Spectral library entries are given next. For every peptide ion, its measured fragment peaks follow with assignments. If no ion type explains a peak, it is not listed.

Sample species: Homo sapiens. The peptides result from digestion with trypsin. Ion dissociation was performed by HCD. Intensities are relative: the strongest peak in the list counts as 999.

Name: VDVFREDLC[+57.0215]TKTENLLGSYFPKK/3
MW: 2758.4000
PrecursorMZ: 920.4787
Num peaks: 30
120.081 204 imm. F
129.102 952 y1-H2O
136.076 253 imm. Y
147.113 161 y1
215.103 105 b2
226.155 776 PK internal
230.150 148 TK internal
275.208 163 y2
372.261 999 y3
373.224 97 FPK internal
519.329 194 y4
724.355 103 b12-NH3^2
732.860 139 b12^2
797.381 277 b13^2
826.446 507 y7
854.403 103 b14^2
861.410 395 b7
902.431 115 b15-NH3^2
910.943 141 b15^2
939.531 454 y8
974.494 349 b8
1052.618 166 y9
1134.526 367 b9
1166.658 216 y10
1207.573 158 a10
1217.559 106 b10-H2O
1235.569 353 b10
1295.703 180 y11
1363.673 195 b11
1396.750 327 y12
Certainty: very strong, 99%